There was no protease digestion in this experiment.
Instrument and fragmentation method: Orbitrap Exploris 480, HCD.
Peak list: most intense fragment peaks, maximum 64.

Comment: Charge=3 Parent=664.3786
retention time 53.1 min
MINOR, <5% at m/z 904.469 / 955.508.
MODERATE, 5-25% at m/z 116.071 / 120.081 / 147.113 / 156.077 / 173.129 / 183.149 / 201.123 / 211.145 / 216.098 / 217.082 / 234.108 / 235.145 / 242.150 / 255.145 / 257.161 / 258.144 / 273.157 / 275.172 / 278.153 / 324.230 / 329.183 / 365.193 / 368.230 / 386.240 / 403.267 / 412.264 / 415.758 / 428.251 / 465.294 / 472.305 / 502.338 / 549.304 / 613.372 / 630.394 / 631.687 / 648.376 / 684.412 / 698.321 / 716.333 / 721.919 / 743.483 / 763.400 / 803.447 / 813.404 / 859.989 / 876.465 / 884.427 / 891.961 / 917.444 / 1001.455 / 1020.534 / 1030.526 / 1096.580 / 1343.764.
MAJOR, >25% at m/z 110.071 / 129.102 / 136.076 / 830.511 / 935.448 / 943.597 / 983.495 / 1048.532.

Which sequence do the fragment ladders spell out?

The precursor's neutral mass is 1990.114 Da, given m/z 664.3786 and charge 3+.

The y series goes from the C-terminus, and its starting value is water plus a proton (19.018):
y1 147.113: +128.095 = K
y2 275.172: +128.059 = Q
y3 403.267: +128.095 = K
y4 502.338: +99.071 = V
y5 630.394: +128.056 = Q
y6 743.483: +113.089 = L/I
y7 830.511: +87.028 = S
y8 943.597: +113.086 = L/I
y(n) 1343.764: +400.167 = unidentified residues
MH+ minus the last y ion: 647.36 = unidentified residues

b series, read from the N-terminus, beginning at a proton (1.007):
b(n) 273.157: +272.150 = unidentified residues
b(n) 386.240: +113.083 = L/I
b(n) 549.304: +163.064 = Y
b(n) 648.376: +99.072 = V
b(n) 763.400: +115.024 = D
b(n) 935.448: +172.048 = perhaps D + G (order unknown)
b(n) 1048.532: +113.084 = L/I

Together the steps give {272.150}LYVD{172.048}LLSLQVKQK, with each open stretch written as its mass. Leu and Ile weigh the same, so both are written L.

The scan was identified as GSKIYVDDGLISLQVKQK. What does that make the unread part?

Gap 272.150 -> GSK (272.148)
Gap 172.048 -> DG (172.048)
Total: 1990.110 Da calculated, 1990.114 Da from the precursor.

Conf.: firm
Ions assigned: y1-H2O = 129.102 | y7 = 830.511 | y8 = 943.597 | b10 = 1048.532 | imm. Y = 136.076 | b9 = 935.448 | b4 = 386.240 | y14++ = 803.447 | y5 = 630.394 | y6 = 743.483 | y3 = 403.267 | y4 = 502.338 | IS-CO internal = 173.129 | IS internal = 201.123 | b4-H2O = 368.230 | b3-H2O = 255.145 | y12 = 1343.764 | SLQ internal = 329.183 | b3 = 273.157 | LQ internal = 242.150 | y15++ = 859.989 | y7++ = 415.758 | y5-NH3 = 613.372 | y13++ = 721.919 | y8++ = 472.305 | b6 = 648.376 | y2 = 275.172 | b10-H2O = 1030.526 | y1 = 147.113 | SLQV internal = 428.251 | b7 = 763.400 | b5 = 549.304 | y2-NH3 = 258.144 | a10 = 1020.534 | y2-H2O = 257.161 | b9-H2O = 917.444